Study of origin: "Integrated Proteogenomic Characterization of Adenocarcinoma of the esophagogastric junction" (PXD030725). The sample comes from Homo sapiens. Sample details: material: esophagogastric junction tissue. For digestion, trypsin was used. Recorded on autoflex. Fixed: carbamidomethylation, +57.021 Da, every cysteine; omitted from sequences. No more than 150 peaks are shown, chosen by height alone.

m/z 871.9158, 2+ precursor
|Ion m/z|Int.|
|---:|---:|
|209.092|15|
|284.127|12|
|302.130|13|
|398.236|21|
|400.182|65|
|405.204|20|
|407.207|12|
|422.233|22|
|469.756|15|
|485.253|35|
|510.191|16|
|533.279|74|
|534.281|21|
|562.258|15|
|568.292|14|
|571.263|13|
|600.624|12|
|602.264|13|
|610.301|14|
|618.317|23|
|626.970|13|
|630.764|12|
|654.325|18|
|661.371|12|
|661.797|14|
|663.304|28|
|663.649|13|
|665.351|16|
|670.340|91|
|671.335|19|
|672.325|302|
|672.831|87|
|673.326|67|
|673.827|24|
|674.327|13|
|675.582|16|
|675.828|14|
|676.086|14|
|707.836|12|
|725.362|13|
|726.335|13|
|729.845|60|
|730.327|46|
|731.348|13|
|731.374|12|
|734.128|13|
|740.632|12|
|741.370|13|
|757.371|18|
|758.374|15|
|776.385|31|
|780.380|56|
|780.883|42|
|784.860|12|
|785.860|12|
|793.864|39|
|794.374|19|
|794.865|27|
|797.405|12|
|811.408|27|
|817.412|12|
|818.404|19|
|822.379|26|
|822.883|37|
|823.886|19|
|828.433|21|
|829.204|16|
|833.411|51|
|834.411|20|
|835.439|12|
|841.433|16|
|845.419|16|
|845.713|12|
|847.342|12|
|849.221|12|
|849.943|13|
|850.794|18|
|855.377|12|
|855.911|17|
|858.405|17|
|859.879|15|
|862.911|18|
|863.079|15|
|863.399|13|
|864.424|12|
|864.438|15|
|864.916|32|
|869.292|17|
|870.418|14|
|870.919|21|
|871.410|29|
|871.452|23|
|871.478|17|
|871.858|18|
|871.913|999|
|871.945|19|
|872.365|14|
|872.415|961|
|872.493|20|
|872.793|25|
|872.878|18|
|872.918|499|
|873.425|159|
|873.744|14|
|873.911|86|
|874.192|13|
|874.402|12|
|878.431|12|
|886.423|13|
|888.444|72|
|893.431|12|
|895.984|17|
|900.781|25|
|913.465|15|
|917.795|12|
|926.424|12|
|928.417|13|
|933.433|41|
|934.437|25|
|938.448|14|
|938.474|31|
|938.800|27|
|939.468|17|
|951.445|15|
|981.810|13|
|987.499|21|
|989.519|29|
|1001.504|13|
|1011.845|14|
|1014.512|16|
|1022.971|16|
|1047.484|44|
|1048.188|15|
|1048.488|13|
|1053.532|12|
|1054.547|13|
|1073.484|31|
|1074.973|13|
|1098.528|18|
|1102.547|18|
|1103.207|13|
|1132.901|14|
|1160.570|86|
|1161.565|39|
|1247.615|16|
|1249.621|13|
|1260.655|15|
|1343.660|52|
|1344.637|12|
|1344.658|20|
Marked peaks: y4 at 533.279 | y5 at 670.340 | y6 at 817.412 | y7 at 888.444 | y8 at 987.499 | y9 at 1102.547 | y12 at 1343.660 | y12^2+ at 672.325 | y13^2+ at 729.845 | y14^2+ at 793.864 | y15^2+ at 822.379 | b4 at 400.182 | b9 at 855.377 | b10 at 926.424 | b11 at 1073.484 | b15^2+ at 784.860 | precursor-H2O^2+ at 862.911 | precursor-NH3^2+ at 863.399 | precursor^2+ at 871.913 | y4 iso1 at 534.281 | y12^2+ iso1 at 672.831 | y12^2+ iso2 at 673.326 | y12^2+ iso3 at 673.827 | y15^2+ iso1 at 822.883 | precursor^2+ iso1 at 872.415 | y12 iso1 at 1344.658
Candidate peptides:
- VGQDPGSDVAFHFNPR - 99%
Chemical formula: C77H111N23O24
Calculated monoisotopic mass: 1741.8172 Da
Error: -0.1 ppm
Backbone bonds with an ion: 11 of 15
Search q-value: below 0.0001
Taxon: Homo sapiens
Termini: one end was not made by the enzyme
Order not fixed by the main ion series: P5-S7, F13-P15